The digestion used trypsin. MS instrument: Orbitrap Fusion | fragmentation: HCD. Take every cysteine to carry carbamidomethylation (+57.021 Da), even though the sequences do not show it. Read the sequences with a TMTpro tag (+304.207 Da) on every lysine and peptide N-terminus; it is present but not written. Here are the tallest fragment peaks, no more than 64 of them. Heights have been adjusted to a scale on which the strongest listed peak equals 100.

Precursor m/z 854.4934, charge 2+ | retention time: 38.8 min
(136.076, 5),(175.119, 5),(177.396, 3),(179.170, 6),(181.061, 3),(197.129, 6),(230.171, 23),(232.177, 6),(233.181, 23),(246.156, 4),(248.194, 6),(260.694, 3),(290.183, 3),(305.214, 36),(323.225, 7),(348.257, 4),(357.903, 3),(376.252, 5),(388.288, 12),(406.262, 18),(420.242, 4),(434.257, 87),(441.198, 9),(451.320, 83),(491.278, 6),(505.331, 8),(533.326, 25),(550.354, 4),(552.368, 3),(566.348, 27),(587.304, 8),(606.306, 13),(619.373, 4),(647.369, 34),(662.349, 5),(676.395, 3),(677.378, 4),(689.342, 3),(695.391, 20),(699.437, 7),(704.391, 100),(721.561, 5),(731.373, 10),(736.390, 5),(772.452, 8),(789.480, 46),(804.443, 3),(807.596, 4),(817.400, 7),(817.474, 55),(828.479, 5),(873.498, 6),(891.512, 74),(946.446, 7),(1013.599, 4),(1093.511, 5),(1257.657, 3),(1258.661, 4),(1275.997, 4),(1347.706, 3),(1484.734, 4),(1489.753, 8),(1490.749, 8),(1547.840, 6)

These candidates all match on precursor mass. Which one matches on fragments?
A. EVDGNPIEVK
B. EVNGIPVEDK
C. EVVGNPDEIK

EVNGIPVEDK, candidate B.

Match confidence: very high, 99%
Fragment matches:
451.32,y1
566.35,y2
695.39,y3
891.51,y5
434.26,b1
533.33,b2
647.37,b3
704.39,b4
817.47,b5
1013.60,b7
1257.66,b9
677.38,y3-H2O
873.50,y5-H2O
406.26,a1
505.33,a2
619.37,a3
676.40,a4
789.48,a5
197.13,int(PV)
441.20,int(PVED)
305.21,intact tag
1258.66,b9 iso1